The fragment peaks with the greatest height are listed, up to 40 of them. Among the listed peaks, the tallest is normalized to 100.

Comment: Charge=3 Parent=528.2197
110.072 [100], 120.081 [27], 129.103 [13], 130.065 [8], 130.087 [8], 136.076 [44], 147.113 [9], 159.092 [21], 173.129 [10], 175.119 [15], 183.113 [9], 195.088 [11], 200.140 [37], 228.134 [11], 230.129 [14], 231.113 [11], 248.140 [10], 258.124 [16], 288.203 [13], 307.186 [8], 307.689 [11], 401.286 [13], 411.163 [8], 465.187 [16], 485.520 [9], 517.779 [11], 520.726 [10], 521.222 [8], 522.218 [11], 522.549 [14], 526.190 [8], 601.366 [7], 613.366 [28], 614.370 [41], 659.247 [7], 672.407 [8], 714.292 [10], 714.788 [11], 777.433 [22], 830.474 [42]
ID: unknown

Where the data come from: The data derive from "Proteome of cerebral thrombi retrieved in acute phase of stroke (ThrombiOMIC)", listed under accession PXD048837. The sample under study is from Homo sapiens. Thrombi homogenized in urea/thiourea/DDM/DTT lysis buffer, 100 µg protein short-run on urea PAGE, gel cut at 40 kDa, in-gel trypsin digestion; nanoLC (EASY-Spray C18, 120 min gradient) on Q Exactive Plus, label-free DDA. Recorded for this sample: material: cerebral thrombus; clinical group: acute ischemic stroke with large vessel occlusion; treatment: mechanical thrombectomy; extract: gel portion 130-40 kDa, in-gel tryptic digest. The proteins underwent trypsin digestion. MS2 fragmentation method: HCD.